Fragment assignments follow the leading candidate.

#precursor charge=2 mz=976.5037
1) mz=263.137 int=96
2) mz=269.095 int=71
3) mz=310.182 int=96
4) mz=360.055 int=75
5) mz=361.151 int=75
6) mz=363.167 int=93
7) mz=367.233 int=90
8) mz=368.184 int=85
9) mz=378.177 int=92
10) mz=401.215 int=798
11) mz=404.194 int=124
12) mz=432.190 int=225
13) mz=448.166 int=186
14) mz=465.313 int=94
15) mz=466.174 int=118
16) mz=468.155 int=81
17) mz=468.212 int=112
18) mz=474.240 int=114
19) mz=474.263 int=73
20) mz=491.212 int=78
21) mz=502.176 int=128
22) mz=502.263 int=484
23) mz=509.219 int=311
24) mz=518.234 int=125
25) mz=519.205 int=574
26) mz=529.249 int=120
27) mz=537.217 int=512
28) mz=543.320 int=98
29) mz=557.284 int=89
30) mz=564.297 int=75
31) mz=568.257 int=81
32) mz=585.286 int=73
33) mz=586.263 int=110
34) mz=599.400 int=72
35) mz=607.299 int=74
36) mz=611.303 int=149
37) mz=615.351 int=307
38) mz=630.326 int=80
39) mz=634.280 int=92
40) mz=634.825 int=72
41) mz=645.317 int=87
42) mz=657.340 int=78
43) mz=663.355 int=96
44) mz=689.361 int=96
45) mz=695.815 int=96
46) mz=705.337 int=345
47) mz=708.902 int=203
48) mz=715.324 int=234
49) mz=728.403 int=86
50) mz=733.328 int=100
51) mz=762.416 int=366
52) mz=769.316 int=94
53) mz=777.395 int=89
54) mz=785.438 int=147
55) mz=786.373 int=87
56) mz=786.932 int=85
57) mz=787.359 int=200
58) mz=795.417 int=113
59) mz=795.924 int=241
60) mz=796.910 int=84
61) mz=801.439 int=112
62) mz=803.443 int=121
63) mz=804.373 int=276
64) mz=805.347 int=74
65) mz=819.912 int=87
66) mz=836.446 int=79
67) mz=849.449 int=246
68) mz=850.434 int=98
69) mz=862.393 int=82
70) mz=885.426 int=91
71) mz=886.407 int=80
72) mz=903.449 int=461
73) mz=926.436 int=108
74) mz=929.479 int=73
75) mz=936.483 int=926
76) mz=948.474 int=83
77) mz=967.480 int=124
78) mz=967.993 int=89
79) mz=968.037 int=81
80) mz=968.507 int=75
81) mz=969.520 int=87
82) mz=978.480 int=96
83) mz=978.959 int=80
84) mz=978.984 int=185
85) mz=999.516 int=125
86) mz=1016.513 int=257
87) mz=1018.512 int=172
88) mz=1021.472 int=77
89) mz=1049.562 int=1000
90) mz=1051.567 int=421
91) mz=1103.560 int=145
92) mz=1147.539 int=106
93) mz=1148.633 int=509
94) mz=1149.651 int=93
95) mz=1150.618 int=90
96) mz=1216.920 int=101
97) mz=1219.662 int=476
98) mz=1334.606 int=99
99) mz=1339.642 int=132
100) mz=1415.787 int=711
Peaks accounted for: 401.215 = y3 +PER, 502.263 = y4 +T, 615.351 = y5 +L, 762.416 = y6 +F, 849.449 = y7 +S, 936.483 = y8 +S, 1049.562 = y9 +L, 1148.633 = y10 +V, 1219.662 = y11 +A, 1415.787 = y13 +PV, 795.417 = y14(2+) +C(pam), 363.167 = b4, 537.217 = b5 +C(pam), 733.328 = b7 +PV, 804.373 = b8 +A, 903.449 = b9 +V, 1016.513 = b10 +L, 1103.560 = b11 +S, 519.205 = b5-18, 715.324 = b7-18, 786.373 = b8-18, 885.426 = b9-18, 509.219 = a5, 705.337 = a7, 967.480 = precursor-18(2+), 967.993 = precursor-17(2+), 367.233 = PVAV internal
Proposed peptides:
#1 FGASC(pam)PVAVLSSFLTPER (confidence 99%)
Formula: C88H138N22O26S | Calculated monoisotopic mass: 1950.9873 Da | Cleavages seen: 11 of 17 | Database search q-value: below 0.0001 | Species: Homo sapiens | Precursor neutral mass: 1950.993 Da | Specificity: one end was not made by the enzyme

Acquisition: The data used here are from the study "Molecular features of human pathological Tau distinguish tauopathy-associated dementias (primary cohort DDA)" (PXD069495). The sample was obtained from Homo sapiens. Recorded for this sample: material: cerebral cortex; clinical group: Alzheimer disease; extract: sarkosyl-insoluble fraction. The digesting enzyme was trypsin. For these measurements the instrument was timsTOF Pro.